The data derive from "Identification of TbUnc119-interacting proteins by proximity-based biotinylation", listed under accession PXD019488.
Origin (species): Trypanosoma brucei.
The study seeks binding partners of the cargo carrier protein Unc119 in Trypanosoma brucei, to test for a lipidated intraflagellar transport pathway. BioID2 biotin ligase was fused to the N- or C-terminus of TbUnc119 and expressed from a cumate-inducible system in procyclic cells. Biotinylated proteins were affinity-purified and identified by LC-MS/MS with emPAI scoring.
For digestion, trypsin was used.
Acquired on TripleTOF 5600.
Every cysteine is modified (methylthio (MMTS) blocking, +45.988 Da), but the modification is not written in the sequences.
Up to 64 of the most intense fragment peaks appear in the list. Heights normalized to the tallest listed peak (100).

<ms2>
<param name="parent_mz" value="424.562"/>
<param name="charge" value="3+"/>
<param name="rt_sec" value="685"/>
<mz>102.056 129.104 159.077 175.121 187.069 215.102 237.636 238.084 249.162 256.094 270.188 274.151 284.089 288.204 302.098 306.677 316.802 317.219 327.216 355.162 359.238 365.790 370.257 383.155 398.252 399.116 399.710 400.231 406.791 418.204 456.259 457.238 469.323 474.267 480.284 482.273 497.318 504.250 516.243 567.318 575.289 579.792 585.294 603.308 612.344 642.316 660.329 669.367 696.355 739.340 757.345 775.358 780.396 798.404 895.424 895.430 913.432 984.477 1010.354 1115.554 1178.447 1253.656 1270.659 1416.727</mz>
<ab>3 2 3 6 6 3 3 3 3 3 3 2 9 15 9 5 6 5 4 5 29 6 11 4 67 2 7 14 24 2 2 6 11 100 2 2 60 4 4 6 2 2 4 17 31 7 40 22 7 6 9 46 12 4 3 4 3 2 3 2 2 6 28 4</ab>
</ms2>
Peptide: RLGAVDGEDAIR
Confidence: high, 99%
Explained intensity: 78%; Bond coverage: 11 of 11; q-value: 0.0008; Species: Trypanosoma brucei; Residues whose order the peaks leave open: none
Fragment annotation: 175.121 y1, 288.204 y2, 359.238 y3, 474.267 y4, 237.636 y4++, 603.308 y5, 660.329 y6, 775.358 y7, 1115.554 y11, 270.188 b2, 327.216 b3, 398.252 b4, 497.318 b5, 249.162 b5++, 612.344 b6, 306.677 b6++, 669.367 b7, 798.404 b8, 399.710 b8++, 913.432 b9, 984.477 b10, 456.259 y4-H2O, 457.238 y4-NH3, 585.294 y5-H2O, 642.316 y6-H2O, 757.345 y7-H2O, 480.284 b5-NH3, 780.396 b8-H2O, 895.424 b9-H2O, 370.257 a4, 469.323 a5, 159.077 int GE-CO, 187.069 int GE, 215.102 int VD, 284.089 int DGE-H2O, 302.098 int DGE, 102.056 E immonium